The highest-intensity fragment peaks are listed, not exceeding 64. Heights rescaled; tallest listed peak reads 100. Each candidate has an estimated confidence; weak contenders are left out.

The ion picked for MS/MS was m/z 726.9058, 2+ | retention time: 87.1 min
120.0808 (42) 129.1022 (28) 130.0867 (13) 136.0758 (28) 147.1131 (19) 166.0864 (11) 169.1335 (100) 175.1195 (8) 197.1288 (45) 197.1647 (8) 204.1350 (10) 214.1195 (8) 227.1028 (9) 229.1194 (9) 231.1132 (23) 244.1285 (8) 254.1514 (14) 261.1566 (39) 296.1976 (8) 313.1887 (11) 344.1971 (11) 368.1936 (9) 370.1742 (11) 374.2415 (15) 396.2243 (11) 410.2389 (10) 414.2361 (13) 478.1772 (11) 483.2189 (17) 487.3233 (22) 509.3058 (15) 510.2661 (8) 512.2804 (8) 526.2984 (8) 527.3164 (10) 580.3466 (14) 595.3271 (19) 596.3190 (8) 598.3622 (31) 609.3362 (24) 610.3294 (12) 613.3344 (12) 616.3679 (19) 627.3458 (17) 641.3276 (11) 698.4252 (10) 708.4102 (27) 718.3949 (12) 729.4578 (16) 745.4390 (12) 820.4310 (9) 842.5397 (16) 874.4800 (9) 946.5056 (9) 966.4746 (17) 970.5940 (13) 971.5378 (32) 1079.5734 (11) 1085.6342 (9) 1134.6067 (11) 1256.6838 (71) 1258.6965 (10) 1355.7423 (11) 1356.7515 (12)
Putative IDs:
  PVGNDQLLELLNK, probability 99%
Mods: none
Molecular formula: C64H109N17O21
Precursor mass error: -0.9 ppm
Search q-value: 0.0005
Observed mass: 1451.797 Da
Peptide ends: one end was not made by the enzyme
Residues whose order the peaks leave open: none
Assignments:
120.0808 (42)(unknown) 129.1022 (28)(y1-H2O) 130.0867 (13)(y1-NH3) 136.0758 (28)(unknown) 147.1131 (19)(y1) 166.0864 (11)(unknown) 169.1335 (100)(a2) 175.1195 (8)(unknown) 197.1288 (45)(b2) 197.1647 (8)(unknown) 204.1350 (10)(unknown) 214.1195 (8)(unknown) 227.1028 (9)(unknown) 229.1194 (9)(unknown) 231.1132 (23)(unknown) 244.1285 (8)(y2-NH3) 254.1514 (14)(b3) 261.1566 (39)(y2) 296.1976 (8)(unknown) 313.1887 (11)(unknown) 344.1971 (11)(unknown) 368.1936 (9)(b4) 370.1742 (11)(unknown) 374.2415 (15)(y3) 396.2243 (11)(unknown) 410.2389 (10)(unknown) 414.2361 (13)(unknown) 478.1772 (11)(unknown) 483.2189 (17)(b5) 487.3233 (22)(y4) 509.3058 (15)(unknown) 510.2661 (8)(unknown) 512.2804 (8)(unknown) 526.2984 (8)(unknown) 527.3164 (10)(unknown) 580.3466 (14)(unknown) 595.3271 (19)(unknown) 596.3190 (8)(unknown) 598.3622 (31)(y5-H2O) 609.3362 (24)(unknown) 610.3294 (12)(unknown) 613.3344 (12)(unknown) 616.3679 (19)(y5) 627.3458 (17)(unknown) 641.3276 (11)(unknown) 698.4252 (10)(unknown) 708.4102 (27)(unknown) 718.3949 (12)(precursor-NH3++) 729.4578 (16)(y6) 745.4390 (12)(unknown) 820.4310 (9)(b8-NH3) 842.5397 (16)(y7) 874.4800 (9)(unknown) 946.5056 (9)(unknown) 966.4746 (17)(b9) 970.5940 (13)(y8) 971.5378 (32)(unknown) 1079.5734 (11)(b10) 1085.6342 (9)(y9) 1134.6067 (11)(unknown) 1256.6838 (71)(y11) 1258.6965 (10)(unknown) 1355.7423 (11)(y12) 1356.7515 (12)(y12 13C)

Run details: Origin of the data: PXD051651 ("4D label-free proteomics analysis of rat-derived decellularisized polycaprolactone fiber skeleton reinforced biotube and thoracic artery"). The sample was obtained from Rattus norvegicus. For digestion, trypsin was used. The peptide ions were fragmented by HCD; the mass spectrometer was Orbitrap Fusion.